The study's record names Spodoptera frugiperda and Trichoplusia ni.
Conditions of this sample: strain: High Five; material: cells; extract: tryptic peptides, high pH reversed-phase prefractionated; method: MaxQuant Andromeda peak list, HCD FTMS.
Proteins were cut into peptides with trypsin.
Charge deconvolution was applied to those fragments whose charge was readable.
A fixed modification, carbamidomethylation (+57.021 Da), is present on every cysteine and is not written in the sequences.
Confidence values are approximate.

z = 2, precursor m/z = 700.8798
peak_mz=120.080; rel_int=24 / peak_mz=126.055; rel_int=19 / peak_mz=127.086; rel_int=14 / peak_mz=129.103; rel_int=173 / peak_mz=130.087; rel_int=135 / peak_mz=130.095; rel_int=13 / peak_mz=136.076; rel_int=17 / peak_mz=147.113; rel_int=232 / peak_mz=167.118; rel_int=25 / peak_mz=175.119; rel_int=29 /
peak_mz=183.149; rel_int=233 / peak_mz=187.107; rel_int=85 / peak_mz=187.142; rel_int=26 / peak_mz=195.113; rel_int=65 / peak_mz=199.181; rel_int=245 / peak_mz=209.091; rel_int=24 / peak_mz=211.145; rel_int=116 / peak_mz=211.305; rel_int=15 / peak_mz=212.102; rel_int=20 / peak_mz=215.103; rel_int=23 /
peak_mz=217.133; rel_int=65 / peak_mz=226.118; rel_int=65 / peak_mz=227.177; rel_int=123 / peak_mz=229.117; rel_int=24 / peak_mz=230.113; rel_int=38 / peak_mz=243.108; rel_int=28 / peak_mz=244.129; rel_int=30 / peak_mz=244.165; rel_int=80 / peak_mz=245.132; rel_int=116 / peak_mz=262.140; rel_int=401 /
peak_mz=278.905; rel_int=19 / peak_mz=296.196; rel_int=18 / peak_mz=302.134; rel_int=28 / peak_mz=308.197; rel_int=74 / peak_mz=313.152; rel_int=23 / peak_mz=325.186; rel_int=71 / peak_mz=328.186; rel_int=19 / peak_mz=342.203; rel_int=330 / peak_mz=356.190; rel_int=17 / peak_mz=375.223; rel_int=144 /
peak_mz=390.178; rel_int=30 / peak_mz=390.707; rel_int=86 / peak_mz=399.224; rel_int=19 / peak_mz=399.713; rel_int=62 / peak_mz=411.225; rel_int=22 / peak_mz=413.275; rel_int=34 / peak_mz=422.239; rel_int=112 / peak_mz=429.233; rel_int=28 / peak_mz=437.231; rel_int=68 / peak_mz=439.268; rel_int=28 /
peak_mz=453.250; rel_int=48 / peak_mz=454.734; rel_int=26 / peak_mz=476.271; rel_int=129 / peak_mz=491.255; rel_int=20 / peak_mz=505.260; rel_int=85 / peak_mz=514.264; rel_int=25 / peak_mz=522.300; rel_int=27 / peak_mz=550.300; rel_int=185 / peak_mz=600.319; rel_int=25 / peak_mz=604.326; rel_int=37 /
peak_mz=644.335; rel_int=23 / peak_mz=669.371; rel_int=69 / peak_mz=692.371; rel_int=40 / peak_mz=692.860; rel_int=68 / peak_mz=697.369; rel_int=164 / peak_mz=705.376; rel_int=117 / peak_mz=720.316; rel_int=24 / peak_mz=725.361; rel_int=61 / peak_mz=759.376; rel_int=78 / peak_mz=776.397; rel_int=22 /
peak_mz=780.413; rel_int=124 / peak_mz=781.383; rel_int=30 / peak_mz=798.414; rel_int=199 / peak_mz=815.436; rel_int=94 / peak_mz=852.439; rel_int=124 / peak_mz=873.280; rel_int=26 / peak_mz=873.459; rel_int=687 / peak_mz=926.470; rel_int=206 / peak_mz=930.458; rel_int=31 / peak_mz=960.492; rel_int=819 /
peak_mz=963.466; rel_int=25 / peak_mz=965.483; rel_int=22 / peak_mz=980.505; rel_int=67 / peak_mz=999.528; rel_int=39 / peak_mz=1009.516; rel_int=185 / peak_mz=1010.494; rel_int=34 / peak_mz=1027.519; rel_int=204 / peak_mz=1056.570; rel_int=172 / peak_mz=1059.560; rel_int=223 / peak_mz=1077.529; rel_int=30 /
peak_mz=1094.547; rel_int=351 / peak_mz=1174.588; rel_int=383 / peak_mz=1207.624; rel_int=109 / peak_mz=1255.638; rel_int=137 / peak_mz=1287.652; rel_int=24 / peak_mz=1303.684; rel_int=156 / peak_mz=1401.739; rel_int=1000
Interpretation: LLDVSPW(diox)AAQLR (confidence 85%)
Calculated monoisotopic mass: 1399.7460 Da
Precursor error: -0.7 ppm
Intensity explained: 29%
Bonds covered: 6 of 11
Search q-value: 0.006
Organism: Trichoplusia ni
Precursor neutral mass: 1399.745 Da
Residues whose order the peaks leave open: P6-L11
Ions assigned: [(175.12, "y1"), (199.18, "a2"), (227.18, "b2"), (302.13, "int. DVS"), (328.19, "int. LDV"), (342.20, "b3"), (437.23, "y7 2+"), (644.34, "y11 2+"), (692.37, "precursor-NH3 2+"), (759.38, "y6-NH3"), (873.46, "y7"), (960.49, "y8"), (1059.56, "y9"), (1174.59, "y10")]